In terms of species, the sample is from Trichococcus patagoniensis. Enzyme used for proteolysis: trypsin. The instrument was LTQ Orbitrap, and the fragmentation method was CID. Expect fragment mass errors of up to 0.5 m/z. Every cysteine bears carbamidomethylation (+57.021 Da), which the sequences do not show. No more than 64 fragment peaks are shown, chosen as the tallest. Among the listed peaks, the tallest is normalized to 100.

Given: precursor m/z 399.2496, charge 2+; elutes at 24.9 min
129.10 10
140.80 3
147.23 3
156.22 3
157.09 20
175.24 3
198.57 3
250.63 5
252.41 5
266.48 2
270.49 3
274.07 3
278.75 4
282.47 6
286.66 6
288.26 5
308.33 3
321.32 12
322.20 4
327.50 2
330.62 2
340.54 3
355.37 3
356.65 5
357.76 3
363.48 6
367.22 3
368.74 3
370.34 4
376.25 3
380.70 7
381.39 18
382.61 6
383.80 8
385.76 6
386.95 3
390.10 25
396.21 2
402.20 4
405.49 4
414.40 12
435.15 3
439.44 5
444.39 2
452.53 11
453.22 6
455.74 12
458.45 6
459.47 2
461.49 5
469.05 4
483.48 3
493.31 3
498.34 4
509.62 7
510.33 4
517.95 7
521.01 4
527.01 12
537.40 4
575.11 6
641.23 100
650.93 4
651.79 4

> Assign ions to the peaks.
414.40 = y4; 527.01 = y5 +L; 641.23 = y6 +N; 321.32 = y6++; 157.09 = b2 +GV; 129.10 = a2 or y1-H2O; 390.10 = precursor-H2O++

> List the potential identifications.
GVNLPGIK
How sure: confident, 99%

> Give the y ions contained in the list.
y4, y5 and y6.

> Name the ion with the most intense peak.
The signal at m/z 641.23 is annotated y6: the last 6 residues (NLPGIK), charge 1+.